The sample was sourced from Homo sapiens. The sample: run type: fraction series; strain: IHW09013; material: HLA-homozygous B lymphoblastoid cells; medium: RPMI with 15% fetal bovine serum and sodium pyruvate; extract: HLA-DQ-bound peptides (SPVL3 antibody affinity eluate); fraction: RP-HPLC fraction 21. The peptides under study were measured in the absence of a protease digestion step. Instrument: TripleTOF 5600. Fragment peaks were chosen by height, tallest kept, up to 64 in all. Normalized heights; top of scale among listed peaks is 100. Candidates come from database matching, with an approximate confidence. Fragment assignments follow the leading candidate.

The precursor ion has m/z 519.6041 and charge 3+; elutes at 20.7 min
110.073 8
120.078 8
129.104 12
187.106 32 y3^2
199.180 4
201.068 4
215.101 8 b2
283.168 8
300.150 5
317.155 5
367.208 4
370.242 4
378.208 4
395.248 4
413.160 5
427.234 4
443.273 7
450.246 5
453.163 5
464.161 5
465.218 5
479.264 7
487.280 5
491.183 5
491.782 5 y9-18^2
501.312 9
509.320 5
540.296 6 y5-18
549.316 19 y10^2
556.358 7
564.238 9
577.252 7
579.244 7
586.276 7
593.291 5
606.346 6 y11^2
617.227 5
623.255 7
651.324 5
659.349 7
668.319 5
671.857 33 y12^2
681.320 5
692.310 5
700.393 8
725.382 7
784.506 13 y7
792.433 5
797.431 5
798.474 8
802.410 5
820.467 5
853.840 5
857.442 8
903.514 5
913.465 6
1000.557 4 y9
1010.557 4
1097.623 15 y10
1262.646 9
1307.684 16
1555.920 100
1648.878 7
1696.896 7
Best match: DVMNPSEILKGEKP
Confidence: 90%
Modified residues: none
Share of listed intensity explained: 25%
Bond coverage: 6 of 13
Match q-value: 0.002
From protein: Scavenger receptor class B member 1 (SCARB1, Q8WTV0)
Organism: Homo sapiens
Precursor neutral mass: 1555.790 Da
Residues whose order the peaks leave open: D1-V2, S6-E7, I8-G11, E12-P14